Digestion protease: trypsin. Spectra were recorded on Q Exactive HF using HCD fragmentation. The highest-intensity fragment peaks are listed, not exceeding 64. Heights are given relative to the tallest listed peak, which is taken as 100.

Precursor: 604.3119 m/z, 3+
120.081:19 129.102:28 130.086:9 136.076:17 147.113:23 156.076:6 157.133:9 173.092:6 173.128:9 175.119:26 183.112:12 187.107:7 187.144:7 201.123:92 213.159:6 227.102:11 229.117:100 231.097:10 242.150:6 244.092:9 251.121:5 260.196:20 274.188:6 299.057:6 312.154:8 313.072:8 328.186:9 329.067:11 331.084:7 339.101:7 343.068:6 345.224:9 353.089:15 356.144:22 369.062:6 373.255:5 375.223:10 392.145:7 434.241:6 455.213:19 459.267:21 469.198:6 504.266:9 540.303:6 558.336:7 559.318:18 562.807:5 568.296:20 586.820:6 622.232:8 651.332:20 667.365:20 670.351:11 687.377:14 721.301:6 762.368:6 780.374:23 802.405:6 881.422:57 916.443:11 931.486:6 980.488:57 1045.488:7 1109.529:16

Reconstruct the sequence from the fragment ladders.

From precursor m/z 604.3119 and charge 3+, the neutral mass comes to 1809.914 Da.

Here is the y series, read from the C-terminus and starting from water plus a proton (19.018):
y1 175.119: +156.101 = R
y2 274.188: +99.069 = V
y3 373.255: +99.067 = V
y(n) 559.318: +186.063 = a gap that may be W, or A + D, or E + G (this step gives no order)
y(n) 687.377: +128.059 = Q
y(n) 802.405: +115.028 = D
y(n) 916.443: +114.038 = N
y(n) 1045.488: +129.045 = E
Going from the last y ion to the whole peptide (MH+): 765.43 = an open gap

Start at 1.007 (a proton) and follow the b series from the N-terminus:
b2 227.102: +226.095 = a gap that may be E + P (this step gives no order)
b3 356.144: +129.042 = E
b4 455.213: +99.069 = V
b5 568.296: +113.083 = L/I
b6 667.365: +99.069 = V

Joining the ladders at b 667.365 and y 1045.488: 99.08 = V

Putting the steps together: (226.095 Da)EVLVVENDQ(186.063 Da)VVR. This is not a full sequence. Any L could be I.

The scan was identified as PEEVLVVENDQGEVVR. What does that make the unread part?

- PE: calculated 226.095, observed 226.095
- GE: calculated 186.064, observed 186.063
The whole peptide comes to 1809.911 Da, against 1809.914 measured.

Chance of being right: 99%
Marked peaks: 175.119 (y1+ +R), 274.188 (y2+ +V), 373.255 (y3+ +V), 559.318 (y5+ +GE), 687.377 (y6+ +Q), 802.405 (y7+ +D), 916.443 (y8+ +N), 1045.488 (y9+ +E), 227.102 (b2+ +PE), 356.144 (b3+ +E), 455.213 (b4+ +V), 568.296 (b5+ +L), 667.365 (b6+ +V), 670.351 (y6-NH3+), 540.303 (a5+), 328.186 (int. VVE)